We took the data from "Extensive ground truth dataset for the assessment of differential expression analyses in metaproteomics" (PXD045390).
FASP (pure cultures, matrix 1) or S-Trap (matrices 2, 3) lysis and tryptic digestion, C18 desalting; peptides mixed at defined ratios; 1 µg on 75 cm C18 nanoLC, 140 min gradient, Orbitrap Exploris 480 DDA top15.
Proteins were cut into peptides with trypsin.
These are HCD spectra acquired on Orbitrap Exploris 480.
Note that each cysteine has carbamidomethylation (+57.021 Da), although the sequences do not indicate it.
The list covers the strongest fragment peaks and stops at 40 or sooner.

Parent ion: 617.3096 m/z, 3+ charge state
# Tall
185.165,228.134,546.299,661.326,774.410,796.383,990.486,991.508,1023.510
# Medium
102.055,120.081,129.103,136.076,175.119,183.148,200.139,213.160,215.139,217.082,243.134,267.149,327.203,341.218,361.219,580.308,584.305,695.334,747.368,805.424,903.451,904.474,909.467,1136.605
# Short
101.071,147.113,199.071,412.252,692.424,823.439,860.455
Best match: AGVLAGDYISEIDGQSVR
Conf.: highly likely, 90%
Modified residues: none
Formula: C79H128N22O29
Monoisotopic mass: 1848.9218 Da
Precursor error: -8.0 ppm
Bonds covered: 12 of 17
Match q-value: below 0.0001
Residues whose order the peaks leave open: A1-V3, G6-D7, G14-Q15, S16-V17
Peak annotations:
101.071 a2
102.055 imm(E)
136.076 imm(Y)
175.119 y1
185.165 int VL-CO
199.071 int SE-H2O
200.139 a3
213.160 int VL
215.139 int EI-CO
217.082 int SE
228.134 b3
243.134 int EI
341.218 b4
361.219 y3
412.252 b5
546.299 y5
584.305 b7
661.326 y6
747.368 b8
774.410 y7
860.455 b9
903.451 y8
990.486 y9